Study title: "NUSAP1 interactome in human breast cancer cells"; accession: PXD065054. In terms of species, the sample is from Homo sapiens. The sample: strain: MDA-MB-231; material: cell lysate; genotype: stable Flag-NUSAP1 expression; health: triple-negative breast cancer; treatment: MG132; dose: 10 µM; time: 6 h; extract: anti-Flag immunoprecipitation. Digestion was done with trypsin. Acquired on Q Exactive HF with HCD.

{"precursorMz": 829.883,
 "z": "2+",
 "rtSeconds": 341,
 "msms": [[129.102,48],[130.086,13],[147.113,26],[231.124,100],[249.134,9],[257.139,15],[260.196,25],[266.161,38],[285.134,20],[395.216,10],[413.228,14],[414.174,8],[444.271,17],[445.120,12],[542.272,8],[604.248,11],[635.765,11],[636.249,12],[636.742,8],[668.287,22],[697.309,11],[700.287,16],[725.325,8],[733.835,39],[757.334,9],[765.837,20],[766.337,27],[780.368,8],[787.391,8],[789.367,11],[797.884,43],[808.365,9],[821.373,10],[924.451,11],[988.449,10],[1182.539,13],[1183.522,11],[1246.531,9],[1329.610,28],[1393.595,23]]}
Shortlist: {"KHFEEHNSM(ox)NELK": "confident"}
PTMs: oxidation on M9
Chemical formula: C70H107N21O24S
Theoretical neutral mass: 1657.7519 Da
Bond coverage: 9 of 12
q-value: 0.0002
From protein: Nucleolar and spindle-associated protein 1 (NUSAP1, Q9BXS6)
Position in protein: 208-220
Measured neutral mass: 1657.751 Da
Order not shown by the fragments: N7-N10
Fragment assignments: {"y1-H2O": 129.10, "y1-NH3": 130.09, "y1": 147.11, "b2-NH3": 249.13, "y2": 260.20, "b2": 266.16, "b3-H2O": 395.22, "b3": 413.23, "internal HFE": 414.17, "b4": 542.27, "b10^2": 635.77, "y11^2": 697.31, "b11^2": 700.29, "y12-CH4SO^2": 733.84, "y12^2": 765.84, "y12^2 iso1": 766.34, "y7-CH4SO": 787.39, "parent-CH4SO^2": 797.88, "b6": 808.37, "parent-NH3^2": 821.37, "y8-CH4SO": 924.45, "y8": 988.45, "y10-CH4SO": 1182.54, "y10": 1246.53, "y11-CH4SO": 1329.61, "y11": 1393.60}